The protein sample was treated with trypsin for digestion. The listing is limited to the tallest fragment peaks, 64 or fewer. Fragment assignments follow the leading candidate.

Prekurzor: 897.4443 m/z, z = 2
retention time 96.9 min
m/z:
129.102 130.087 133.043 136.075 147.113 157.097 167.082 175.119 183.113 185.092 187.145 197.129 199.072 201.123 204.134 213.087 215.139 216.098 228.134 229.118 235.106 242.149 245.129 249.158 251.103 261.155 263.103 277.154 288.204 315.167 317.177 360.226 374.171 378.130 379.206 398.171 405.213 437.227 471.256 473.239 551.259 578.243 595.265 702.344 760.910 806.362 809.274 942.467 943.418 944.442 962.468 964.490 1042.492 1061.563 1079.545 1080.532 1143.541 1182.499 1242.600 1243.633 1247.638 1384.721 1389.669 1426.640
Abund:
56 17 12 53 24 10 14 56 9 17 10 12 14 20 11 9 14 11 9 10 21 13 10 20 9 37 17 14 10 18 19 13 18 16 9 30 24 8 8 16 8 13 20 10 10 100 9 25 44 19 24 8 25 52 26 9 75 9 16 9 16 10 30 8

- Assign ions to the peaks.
  y1 +R 175.119, y4 +PC[+57.0215]Y 595.265, y6 +PN 806.362, y7 +H 943.418, y8 +V 1042.492, y9 +T 1143.541, y10 +V 1242.600, y11 +F 1389.669, b2 +YL 277.154, b3 +Q 405.213, y4-NH3 578.243, a2 249.158, imm C(cam) 133.043, imm Y 136.075

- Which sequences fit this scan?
  YLQFVTVHPNPC[+57.0215]YR
How sure: confident
Not ruled out: none in contention

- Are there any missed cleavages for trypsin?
  Missed sites: 0.

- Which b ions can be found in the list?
  b2 and b3.

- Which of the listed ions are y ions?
  y1, y4, y6, y7, y8, y9, y10 and y11.

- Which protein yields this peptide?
  N-acyl-aliphatic-L-amino acid amidohydrolase (C4Q2I8), residues 20 to 33 (other genes whose proteins hold it: 1).